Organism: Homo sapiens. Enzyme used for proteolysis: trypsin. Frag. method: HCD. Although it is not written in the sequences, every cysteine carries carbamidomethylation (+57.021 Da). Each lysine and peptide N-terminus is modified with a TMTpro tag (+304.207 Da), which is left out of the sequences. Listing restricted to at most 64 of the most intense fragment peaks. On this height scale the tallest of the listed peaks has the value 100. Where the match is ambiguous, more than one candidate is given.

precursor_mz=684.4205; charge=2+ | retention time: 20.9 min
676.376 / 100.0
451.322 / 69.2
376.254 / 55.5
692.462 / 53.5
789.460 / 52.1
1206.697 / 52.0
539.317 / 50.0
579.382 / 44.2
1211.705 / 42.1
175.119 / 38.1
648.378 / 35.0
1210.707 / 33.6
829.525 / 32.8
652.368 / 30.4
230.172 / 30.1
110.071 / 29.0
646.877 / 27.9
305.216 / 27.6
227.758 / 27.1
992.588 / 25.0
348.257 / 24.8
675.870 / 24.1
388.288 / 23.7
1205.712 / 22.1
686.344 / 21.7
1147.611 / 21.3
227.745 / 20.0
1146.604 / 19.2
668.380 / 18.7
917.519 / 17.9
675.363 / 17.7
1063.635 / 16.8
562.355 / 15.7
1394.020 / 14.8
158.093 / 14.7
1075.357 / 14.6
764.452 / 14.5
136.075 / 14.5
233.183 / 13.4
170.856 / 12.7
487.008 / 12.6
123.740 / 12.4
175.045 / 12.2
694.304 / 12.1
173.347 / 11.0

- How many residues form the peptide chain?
  Number of residues: 7.

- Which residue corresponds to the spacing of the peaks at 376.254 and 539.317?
  The gap equals 163.063 and corresponds to tyrosine (Y), which has a residue mass of 163.063.

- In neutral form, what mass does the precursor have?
  1366.826 Da, found by subtracting 1.00728 from the m/z and multiplying the difference by 2.

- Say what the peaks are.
  y1 +K (451.322), y4 +AGL (692.462), y5 +H (829.525), y6 +Y (992.588), b1 +A (376.254), b2 +Y (539.317), b3 +H (676.376), b6 +AGL (917.519), a1 (348.257), a3 (648.378), H immonium (110.071), Y immonium (136.075), cleaved tag (305.216)

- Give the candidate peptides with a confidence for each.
  AYHAGLK, probability 0.85